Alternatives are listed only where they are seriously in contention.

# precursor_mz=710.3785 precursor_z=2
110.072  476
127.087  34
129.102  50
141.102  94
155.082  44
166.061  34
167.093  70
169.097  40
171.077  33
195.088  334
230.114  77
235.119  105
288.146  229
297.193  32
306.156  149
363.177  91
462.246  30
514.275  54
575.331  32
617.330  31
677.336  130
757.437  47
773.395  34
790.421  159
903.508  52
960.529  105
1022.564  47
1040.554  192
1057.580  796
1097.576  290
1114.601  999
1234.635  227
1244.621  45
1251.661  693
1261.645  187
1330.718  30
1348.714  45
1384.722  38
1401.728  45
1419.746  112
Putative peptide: APHGPGLIYRQPN
Reliability: firm
Elemental formula: C64H98N20O17
Calculated mass: 1418.7419 Da
Precursor error: +0.4 ppm
From protein: Alpha-2-HS-glycoprotein (AHSG, P02765)
Residues: 19-31
Precursor neutral mass: 1418.742 Da
Order not shown by the fragments: R10-Q11, P12-N13
Peak assignments:
1114.601: y10
1057.580: y9
1251.661: y11
110.072: immonium H
195.088: int(HG)
1097.576: y10-NH3
288.146: b3-H2O
1234.635: y11-NH3
1040.554: y9-NH3
790.421: y6
306.156: b3
677.336: y5
1419.746: precursor
235.119: int(PH)
960.529: y8
141.102: a2
363.177: b4
230.114: y2
167.093: int(HG-CO)
514.275: y4
903.508: y7
1348.714: y12
155.082: int(GP)
169.097: b2
127.087: int(GP-CO)
773.395: y6-NH3

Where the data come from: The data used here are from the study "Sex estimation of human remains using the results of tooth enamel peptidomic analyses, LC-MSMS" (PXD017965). Organism(s): Homo sapiens. Prep note: protease digestion skipped. The data come from Q Exactive.